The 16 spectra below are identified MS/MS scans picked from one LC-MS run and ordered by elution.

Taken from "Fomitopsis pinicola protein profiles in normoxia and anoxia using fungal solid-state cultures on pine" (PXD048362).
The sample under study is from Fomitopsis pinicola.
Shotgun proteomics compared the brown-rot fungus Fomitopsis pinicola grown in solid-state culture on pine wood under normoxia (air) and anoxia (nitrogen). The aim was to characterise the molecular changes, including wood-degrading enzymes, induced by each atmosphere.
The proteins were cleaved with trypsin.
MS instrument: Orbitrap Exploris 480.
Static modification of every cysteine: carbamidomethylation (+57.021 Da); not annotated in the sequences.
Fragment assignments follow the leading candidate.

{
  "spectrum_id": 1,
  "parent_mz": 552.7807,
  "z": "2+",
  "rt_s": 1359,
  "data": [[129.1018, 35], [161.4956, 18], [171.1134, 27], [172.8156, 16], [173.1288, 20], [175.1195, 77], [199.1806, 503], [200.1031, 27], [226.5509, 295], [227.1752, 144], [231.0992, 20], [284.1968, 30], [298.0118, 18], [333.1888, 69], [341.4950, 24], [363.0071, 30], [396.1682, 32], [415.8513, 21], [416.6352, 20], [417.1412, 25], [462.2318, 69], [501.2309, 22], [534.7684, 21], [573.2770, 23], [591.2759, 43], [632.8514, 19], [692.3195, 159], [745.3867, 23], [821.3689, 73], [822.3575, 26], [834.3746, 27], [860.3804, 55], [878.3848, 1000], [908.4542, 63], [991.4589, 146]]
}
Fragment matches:
175.1195 → y1
333.1888 → y3
462.2318 → y4
591.2759 → y5
692.3195 → y6
821.3689 → y7
878.3848 → y8
991.4589 → y9
227.1752 → b2
284.1968 → b3
860.3804 → y8-H2O
199.1806 → a2
171.1134 → internal LG
231.0992 → internal ET
Sequence: LLGETEEGTR 99%
Formula: C45H77N13O19
Calculated mass: 1103.5459 Da
Error: +0.9 ppm
Order not fixed by the main ion series: G8-T9

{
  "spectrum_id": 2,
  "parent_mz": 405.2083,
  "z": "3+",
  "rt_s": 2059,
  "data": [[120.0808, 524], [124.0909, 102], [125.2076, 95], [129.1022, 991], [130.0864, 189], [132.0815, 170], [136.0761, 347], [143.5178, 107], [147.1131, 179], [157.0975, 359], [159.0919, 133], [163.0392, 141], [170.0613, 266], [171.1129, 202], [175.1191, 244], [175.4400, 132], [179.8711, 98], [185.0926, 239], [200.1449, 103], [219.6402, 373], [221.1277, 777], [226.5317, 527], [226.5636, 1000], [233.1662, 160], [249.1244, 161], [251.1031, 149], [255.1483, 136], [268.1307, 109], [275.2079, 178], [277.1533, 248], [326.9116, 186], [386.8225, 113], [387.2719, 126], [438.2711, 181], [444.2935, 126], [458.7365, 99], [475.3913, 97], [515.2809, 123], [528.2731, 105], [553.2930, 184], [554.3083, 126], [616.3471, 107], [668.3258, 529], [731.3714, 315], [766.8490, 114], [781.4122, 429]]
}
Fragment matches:
147.1131 → y1
275.2079 → y2
438.2711 → y3
219.6402 → y3++
553.2930 → y4
277.1533 → y4++
668.3258 → y5
781.4122 → y6
185.0926 → b2
129.1022 → y1-H2O
130.0864 → y1-NH3
268.1307 → b3-H2O
157.0975 → a2
120.0808 → imm. F
136.0761 → imm. Y
Sequence: SPTFLDDYKK 99%
Formula: C56H84N12O18
Calculated mass: 1212.6027 Da
Error: +0.3 ppm
Order not fixed by the main ion series: S1-P2, T3-F4

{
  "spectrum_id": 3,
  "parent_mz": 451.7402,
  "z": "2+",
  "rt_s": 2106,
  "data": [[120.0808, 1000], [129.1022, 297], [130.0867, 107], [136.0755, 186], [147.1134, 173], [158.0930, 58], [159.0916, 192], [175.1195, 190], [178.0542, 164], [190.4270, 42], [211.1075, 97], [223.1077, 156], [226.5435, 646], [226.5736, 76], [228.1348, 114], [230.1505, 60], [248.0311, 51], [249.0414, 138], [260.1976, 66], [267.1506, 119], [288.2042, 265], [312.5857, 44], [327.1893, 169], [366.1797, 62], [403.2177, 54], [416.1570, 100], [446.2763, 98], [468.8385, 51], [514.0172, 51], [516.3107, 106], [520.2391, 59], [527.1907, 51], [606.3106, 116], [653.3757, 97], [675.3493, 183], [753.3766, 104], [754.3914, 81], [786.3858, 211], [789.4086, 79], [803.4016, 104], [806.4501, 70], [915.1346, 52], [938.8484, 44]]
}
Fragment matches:
147.1134 → y1
260.1976 → y2
446.2763 → y3
675.3493 → y5
803.4016 → y6
228.1348 → b2
129.1022 → y1-H2O
130.0867 → y1-NH3
786.3858 → y6-NH3
211.1075 → b2-NH3
416.1570 → internal NDW
159.0916 → imm. W
Sequence: VQNDWLK 99%
Formula: C41H63N11O12
Calculated mass: 901.4658 Da
Error: +0.1 ppm
Order not fixed by the main ion series: N3-D4

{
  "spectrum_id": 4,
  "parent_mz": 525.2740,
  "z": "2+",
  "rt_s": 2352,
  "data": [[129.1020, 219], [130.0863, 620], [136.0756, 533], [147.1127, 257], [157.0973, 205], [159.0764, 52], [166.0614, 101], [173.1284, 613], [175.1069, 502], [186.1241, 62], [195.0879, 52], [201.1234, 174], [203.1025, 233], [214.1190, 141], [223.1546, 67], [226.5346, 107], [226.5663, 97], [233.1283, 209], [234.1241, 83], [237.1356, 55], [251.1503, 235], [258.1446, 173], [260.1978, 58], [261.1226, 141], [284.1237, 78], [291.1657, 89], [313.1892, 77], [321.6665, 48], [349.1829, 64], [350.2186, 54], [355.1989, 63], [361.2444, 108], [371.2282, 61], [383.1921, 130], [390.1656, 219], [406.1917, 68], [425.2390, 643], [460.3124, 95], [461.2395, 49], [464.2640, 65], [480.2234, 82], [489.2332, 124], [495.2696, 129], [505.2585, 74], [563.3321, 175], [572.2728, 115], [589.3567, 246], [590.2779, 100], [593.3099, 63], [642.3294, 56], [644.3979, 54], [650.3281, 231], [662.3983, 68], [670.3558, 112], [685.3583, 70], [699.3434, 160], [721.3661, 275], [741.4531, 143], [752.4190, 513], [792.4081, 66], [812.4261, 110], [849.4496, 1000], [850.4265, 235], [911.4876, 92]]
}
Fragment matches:
349.1829 → y3
480.2234 → y4
593.3099 → y5
650.3281 → y6
721.3661 → y7
792.4081 → y8
201.1234 → b2
258.1446 → b3
173.1284 → a2
Sequence: SLGAAGLMSSR 99%
Formula: C42H76N14O15S
Calculated mass: 1048.5335 Da
Error: -0.1 ppm
Order not fixed by the main ion series: S1-L2, S9-R11
Probably mixed in: LHVNVVVIGHVDSGK (3+, m/z 524.97): y1 147.1127, b2 251.1503, y3 291.1657, b3 350.2186, y4 406.1917, b4 464.2640, y5 505.2585, b5 563.3321, b6 662.3983, y7 699.3434, y8 812.4261

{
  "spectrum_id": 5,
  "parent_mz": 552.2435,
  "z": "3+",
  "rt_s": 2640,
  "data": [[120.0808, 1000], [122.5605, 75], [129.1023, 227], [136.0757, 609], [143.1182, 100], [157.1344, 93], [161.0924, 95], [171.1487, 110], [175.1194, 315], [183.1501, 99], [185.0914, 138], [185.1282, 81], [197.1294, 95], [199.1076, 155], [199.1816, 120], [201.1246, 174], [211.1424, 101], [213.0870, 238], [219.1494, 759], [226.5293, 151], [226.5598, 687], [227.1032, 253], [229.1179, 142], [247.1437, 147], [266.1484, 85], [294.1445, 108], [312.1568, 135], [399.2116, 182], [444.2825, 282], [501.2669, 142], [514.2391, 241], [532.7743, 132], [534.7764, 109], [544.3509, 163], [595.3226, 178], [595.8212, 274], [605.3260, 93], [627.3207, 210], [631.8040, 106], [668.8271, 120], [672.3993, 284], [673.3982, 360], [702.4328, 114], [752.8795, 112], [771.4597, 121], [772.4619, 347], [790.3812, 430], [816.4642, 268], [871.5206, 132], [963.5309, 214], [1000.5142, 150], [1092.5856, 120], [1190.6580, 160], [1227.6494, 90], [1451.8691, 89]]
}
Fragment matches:
175.1194 → y1
399.2116 → y3
514.2391 → y4
627.3207 → y5
790.3812 → y6
1000.5142 → y8
136.0757 → imm. Y
Sequence: NDM(ox)DYPIYIDSHR 99%
Formula: C71H103N19O25S
Calculated mass: 1653.7093 Da
Error: -0.4 ppm
Order not fixed by the main ion series: N1-Y5, P6-I7, S11-H12

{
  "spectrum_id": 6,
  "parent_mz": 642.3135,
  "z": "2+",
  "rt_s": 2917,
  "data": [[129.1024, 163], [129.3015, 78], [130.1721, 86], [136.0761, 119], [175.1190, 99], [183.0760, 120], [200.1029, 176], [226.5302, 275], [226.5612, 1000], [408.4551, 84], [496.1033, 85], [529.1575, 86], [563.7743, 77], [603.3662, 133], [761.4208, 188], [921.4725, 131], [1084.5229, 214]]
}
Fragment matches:
175.1190 → y1
603.3662 → y5
761.4208 → y7
921.4725 → y8
1084.5229 → y9
200.1029 → b2
183.0760 → b2-NH3
136.0761 → imm. Y
Sequence: AQYCGTPFLAR 99%
Formula: C57H86N16O16S
Calculated mass: 1282.6128 Da
Error: -0.3 ppm
Order not fixed by the main ion series: A1-Q2, G5-T6, P7-A10

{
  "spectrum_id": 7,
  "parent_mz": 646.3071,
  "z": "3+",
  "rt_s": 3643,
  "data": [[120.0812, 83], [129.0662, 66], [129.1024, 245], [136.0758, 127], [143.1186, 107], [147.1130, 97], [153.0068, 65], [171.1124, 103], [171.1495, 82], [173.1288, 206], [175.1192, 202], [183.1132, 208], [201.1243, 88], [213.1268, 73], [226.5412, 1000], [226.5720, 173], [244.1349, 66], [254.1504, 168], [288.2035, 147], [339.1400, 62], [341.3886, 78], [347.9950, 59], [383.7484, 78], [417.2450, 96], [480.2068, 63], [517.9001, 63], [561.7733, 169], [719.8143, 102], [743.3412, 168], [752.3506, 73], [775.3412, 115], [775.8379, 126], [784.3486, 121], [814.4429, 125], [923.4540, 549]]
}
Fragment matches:
175.1192 → y1
288.2035 → y2
417.2450 → y3
923.4540 → y7
719.8143 → y11++
201.1243 → b2
775.3412 → y12-NH3++
183.1132 → b2-H2O
254.1504 → b3-H2O
173.1288 → a2
120.0812 → imm. F
775.8379 → y12-NH3++ isotope
Sequence: LSAVQAM(ox)CHPFFDELR 90%
Formula: C85H129N23O25S2
Calculated mass: 1935.8971 Da
Error: +1.2 ppm
Order not fixed by the main ion series: L1-S2, A3-Q5, A6-H9, P10-D13

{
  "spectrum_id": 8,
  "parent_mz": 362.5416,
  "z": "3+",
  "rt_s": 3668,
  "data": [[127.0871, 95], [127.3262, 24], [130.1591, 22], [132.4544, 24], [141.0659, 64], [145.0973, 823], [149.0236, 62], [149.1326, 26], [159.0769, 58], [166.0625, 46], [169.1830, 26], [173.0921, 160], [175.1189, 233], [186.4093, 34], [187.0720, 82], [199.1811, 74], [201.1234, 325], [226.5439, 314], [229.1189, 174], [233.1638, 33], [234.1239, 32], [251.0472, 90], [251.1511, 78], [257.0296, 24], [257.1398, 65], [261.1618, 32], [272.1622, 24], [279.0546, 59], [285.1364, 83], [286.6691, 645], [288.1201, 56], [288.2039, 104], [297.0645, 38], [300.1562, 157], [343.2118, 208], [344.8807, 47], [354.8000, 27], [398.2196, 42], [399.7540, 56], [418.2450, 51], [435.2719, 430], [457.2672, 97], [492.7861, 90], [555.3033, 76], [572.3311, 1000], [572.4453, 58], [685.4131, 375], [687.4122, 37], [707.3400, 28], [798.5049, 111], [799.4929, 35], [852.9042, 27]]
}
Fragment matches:
175.1189 → y1
288.2039 → y2
435.2719 → y3
572.3311 → y4
286.6691 → y4++
685.4131 → y5
343.2118 → y5++
798.5049 → y6
399.7540 → y6++
457.2672 → y7++
492.7861 → y8++
173.0921 → b2
288.1201 → b3
418.2450 → y3-NH3
555.3033 → y4-NH3
145.0973 → a2
159.0769 → internal AD-CO
187.0720 → internal AD
201.1234 → internal DL-CO
229.1189 → internal DL
233.1638 → internal FL-CO
251.1511 → internal IH
257.1398 → internal HF-CO
261.1618 → internal FL
285.1364 → internal HF
300.1562 → internal ADL
398.2196 → internal IHF
Sequence: TADLIHFLR 99%
Formula: C50H80N14O13
Calculated mass: 1084.6029 Da
Error: +0.0 ppm
Order not fixed by the main ion series: none

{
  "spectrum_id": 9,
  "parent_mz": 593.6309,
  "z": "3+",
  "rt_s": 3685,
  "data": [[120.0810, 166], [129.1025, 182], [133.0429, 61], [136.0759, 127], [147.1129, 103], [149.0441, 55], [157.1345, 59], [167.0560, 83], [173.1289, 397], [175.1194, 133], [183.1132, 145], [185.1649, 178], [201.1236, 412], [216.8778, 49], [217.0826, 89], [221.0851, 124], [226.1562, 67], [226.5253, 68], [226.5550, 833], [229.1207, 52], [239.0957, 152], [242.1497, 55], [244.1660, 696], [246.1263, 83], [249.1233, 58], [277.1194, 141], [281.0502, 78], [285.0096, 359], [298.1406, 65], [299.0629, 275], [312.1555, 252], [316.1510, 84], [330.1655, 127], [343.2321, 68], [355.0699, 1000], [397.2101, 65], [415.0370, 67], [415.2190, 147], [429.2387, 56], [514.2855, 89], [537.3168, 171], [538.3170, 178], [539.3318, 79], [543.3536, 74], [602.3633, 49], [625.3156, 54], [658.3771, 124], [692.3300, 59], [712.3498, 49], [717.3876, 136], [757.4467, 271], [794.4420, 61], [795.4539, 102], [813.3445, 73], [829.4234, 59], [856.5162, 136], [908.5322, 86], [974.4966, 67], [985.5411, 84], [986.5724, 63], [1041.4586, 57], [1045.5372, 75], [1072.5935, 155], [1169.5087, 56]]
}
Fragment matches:
147.1129 → y1
602.3633 → y5
717.3876 → y6
974.4966 → y9
1045.5372 → y10
129.1025 → y1-H2O
201.1236 → y2-NH3
133.0429 → imm. C(cam)
Sequence: M(ox)SICILADAADIDRAK 90%
Formula: C73H127N21O26S2
Calculated mass: 1777.8703 Da
Error: +0.3 ppm
Order not fixed by the main ion series: M1-L6, D8-A10, I12-A15
Probably mixed in: LSEVVDSLVPK (2+, m/z 593.34): y2 244.1660, b3 330.1655, y3 343.2321, b4 429.2387, y5 543.3536, y6 658.3771, y7 757.4467, y8 856.5162, y10 1072.5935

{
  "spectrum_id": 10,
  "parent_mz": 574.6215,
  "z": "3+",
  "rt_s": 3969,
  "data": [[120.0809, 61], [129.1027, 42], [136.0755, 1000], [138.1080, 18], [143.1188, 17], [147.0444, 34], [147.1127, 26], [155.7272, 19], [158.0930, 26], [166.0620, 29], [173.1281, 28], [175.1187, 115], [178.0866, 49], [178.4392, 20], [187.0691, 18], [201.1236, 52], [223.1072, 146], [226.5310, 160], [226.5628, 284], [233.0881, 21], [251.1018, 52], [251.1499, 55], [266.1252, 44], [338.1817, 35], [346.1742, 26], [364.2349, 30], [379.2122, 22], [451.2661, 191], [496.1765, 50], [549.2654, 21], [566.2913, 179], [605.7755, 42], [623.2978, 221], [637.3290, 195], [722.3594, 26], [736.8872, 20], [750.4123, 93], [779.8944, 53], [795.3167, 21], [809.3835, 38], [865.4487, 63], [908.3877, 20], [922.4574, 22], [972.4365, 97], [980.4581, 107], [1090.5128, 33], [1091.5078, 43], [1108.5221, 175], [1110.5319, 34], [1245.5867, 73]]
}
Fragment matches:
175.1187 → y1
338.1817 → y2
451.2661 → y3
566.2913 → y4
637.3290 → y5
750.4123 → y6
980.4581 → y8
1108.5221 → y9
1245.5867 → y10
623.2978 → y10++
779.8944 → y13++
251.1018 → b2
972.4365 → b8
158.0930 → y1-NH3
549.2654 → y4-NH3
1090.5128 → y9-H2O
1091.5078 → y9-NH3
233.0881 → b2-H2O
346.1742 → b3-H2O
223.1072 → a2
173.1281 → internal SL-CO
187.0691 → internal AD
201.1236 → internal SL
251.1499 → internal IH
266.1252 → internal HQ
364.2349 → internal LIH
496.1765 → internal HQDD
136.0755 → imm. Y
Sequence: YSLIHQDDLADLYR 99%
Formula: C77H116N20O25
Calculated mass: 1720.8420 Da
Error: +0.4 ppm
Order not fixed by the main ion series: none

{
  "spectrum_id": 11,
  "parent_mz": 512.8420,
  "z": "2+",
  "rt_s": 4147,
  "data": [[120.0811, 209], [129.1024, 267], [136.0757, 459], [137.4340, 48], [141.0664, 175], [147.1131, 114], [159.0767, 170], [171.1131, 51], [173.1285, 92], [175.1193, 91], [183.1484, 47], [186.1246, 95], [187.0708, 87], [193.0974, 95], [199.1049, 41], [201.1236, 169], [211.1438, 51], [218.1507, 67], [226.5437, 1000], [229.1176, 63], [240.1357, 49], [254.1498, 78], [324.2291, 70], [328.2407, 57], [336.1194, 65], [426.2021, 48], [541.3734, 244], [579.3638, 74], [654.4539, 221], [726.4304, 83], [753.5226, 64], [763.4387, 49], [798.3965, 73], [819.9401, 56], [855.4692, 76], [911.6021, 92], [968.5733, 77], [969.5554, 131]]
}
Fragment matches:
147.1131 → y1
218.1507 → y2
541.3734 → y5
654.4539 → y6
753.5226 → y7
911.6021 → y9
171.1131 → b2
129.1024 → y1-H2O
201.1236 → y2-NH3
254.1498 → b3-H2O
324.2291 → internal LPI
Sequence: LGTVLPILAK 99%
Formula: C49H89N11O12
Calculated mass: 1023.6692 Da
Error: +0.2 ppm
Order not fixed by the main ion series: P6-L8

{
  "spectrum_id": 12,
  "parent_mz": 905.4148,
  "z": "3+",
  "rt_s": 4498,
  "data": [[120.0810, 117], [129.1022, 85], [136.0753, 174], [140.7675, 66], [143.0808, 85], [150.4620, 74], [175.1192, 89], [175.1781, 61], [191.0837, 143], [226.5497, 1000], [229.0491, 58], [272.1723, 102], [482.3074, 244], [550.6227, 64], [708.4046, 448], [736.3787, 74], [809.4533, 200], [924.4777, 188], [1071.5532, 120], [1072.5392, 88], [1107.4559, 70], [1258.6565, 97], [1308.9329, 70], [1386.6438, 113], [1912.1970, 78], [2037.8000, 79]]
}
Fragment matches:
175.1192 → y1
272.1723 → y2
482.3074 → y4
708.4046 → y6
809.4533 → y7
924.4777 → y8
1071.5532 → y9
1386.6438 → y12
736.3787 → b6
191.0837 → a2
120.0810 → imm. F
136.0753 → imm. Y
Sequence: SMIKEFAENYDEGEFDTPEPLPR 90%
Formula: C120H176N28O42S
Calculated mass: 2713.2218 Da
Error: +0.3 ppm
Order not fixed by the main ion series: S1-F6, A7-D11, E12-E14, P18-E19, P20-L21

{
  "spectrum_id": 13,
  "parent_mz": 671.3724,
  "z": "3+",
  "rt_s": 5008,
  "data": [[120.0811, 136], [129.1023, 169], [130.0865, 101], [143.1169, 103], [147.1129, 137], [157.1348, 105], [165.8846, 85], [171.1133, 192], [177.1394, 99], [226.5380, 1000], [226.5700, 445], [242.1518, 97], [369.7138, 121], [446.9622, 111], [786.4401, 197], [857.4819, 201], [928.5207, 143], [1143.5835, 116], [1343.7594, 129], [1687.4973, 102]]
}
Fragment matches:
147.1129 → y1
786.4401 → y7
857.4819 → y8
928.5207 → y9
1143.5835 → y12
171.1133 → b2
242.1518 → b3
129.1023 → y1-H2O
130.0865 → y1-NH3
143.1169 → a2
Sequence: VAAATIASALGSAAANPTDLVK 90%
Formula: C87H150N24O30
Calculated mass: 2011.0950 Da
Error: +0.2 ppm
Order not fixed by the main ion series: V1-A2, A4-L10, G11-A13, N16-V21

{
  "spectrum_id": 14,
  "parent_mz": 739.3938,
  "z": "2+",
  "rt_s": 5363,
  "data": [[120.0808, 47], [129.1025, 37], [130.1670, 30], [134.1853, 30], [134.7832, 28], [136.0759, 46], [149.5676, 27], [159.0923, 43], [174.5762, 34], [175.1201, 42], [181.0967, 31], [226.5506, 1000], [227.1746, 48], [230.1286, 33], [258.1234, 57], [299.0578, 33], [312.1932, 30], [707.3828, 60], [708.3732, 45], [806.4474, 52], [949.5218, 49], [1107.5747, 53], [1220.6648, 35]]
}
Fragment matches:
175.1201 → y1
707.3828 → y6
806.4474 → y7
1107.5747 → y10
1220.6648 → y11
258.1234 → b2
230.1286 → a2
136.0759 → imm. Y
159.0923 → imm. W
Sequence: AWLDSVVAVYAQR 90%
Formula: C68H104N18O19
Calculated mass: 1476.7725 Da
Error: +0.4 ppm
Order not fixed by the main ion series: A1-W2, D4-V6, A8-Q12

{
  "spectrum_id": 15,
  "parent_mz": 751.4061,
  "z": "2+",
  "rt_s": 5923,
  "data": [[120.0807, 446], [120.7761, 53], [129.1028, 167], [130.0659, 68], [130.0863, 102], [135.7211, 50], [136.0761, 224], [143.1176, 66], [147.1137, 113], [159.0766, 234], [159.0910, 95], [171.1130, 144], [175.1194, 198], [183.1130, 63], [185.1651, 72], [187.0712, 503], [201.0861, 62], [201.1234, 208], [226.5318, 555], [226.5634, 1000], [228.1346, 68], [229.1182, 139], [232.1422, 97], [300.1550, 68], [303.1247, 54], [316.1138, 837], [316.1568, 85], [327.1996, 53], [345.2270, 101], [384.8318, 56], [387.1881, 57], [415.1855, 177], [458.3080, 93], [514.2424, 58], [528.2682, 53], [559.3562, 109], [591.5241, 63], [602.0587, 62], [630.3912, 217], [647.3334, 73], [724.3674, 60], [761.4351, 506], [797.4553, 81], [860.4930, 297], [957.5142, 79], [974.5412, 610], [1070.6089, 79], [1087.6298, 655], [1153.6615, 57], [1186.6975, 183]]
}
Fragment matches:
175.1194 → y1
232.1422 → y2
345.2270 → y3
458.3080 → y4
559.3562 → y5
630.3912 → y6
761.4351 → y7
860.4930 → y8
974.5412 → y9
1087.6298 → y10
1186.6975 → y11
187.0712 → b2
316.1138 → b3
415.1855 → b4
528.2682 → b5
957.5142 → y9-NH3
1070.6089 → y10-NH3
159.0766 → a2
387.1881 → a4
143.1176 → internal IG-CO
171.1130 → internal IG
201.0861 → internal AE
201.1234 → internal EV-CO
228.1346 → internal LN
229.1182 → internal EV
300.1550 → internal AEV
Sequence: DAEVLNVMATIIGR 99%
Formula: C64H112N18O21S
Calculated mass: 1500.7970 Da
Error: +0.4 ppm
Order not fixed by the main ion series: D1-A2

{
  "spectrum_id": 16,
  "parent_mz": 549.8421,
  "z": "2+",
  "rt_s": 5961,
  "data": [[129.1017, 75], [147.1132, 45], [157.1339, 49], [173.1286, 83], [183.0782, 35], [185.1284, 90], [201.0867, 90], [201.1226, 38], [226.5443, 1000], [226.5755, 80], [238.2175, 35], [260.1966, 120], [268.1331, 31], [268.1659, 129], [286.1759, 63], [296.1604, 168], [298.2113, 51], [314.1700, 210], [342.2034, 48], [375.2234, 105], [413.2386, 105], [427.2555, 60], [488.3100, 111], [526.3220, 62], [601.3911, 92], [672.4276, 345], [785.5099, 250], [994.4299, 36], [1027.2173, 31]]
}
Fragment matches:
147.1132 → y1
260.1966 → y2
375.2234 → y3
488.3100 → y4
601.3911 → y5
672.4276 → y6
785.5099 → y7
201.0867 → b2
314.1700 → b3
427.2555 → b4
129.1017 → y1-H2O
183.0782 → b2-H2O
296.1604 → b3-H2O
286.1759 → a3
157.1339 → internal IA-CO
173.1286 → internal SL-CO
185.1284 → internal IA
201.1226 → internal SL
298.2113 → internal LIA
342.2034 → internal ILD
413.2386 → internal AILD
Sequence: (ac)-ASLIAILDLK 99%
Formula: C51H91N11O15
Calculated mass: 1097.6696 Da
Error: +0.0 ppm
Order not fixed by the main ion series: A1-S2